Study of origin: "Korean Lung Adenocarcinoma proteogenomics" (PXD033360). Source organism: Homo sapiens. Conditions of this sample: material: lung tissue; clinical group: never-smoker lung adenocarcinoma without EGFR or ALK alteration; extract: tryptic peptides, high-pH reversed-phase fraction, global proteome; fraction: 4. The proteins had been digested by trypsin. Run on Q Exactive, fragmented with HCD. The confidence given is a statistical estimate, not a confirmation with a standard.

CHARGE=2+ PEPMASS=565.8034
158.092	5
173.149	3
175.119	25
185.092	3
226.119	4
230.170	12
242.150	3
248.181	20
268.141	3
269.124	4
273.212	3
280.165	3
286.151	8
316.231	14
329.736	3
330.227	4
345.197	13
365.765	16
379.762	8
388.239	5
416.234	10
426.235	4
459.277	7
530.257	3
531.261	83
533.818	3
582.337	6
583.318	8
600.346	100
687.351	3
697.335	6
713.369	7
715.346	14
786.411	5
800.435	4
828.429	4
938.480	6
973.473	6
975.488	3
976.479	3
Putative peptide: [TMT6plex]-DADPSLQR (firm, 99%)
Calculated mass: 1129.5930 Da
Share of listed intensity explained: 74%
Protein match: Keratin, type II cytoskeletal 7 (KRT7, P08729)
Position in protein: 79-86
Neutral mass: 1129.592 Da
Specificity: one end was not made by the enzyme
Order taken from the database: P4-S5
Peak labels: y1-NH3 158.092, y1 175.119, int PS 185.092, intact tag 230.170, int LQ 242.150, y2-NH3 286.151, b1 345.197, a2 388.239, b2 416.234, int PSLQ 426.235, b3 531.261, y5-H2O 582.337, y5-NH3 583.318, y5 600.346, a5 687.351, b5-H2O 697.335, b5 715.346, y7 786.411, a6 800.435, b6 828.429, b7-H2O 938.480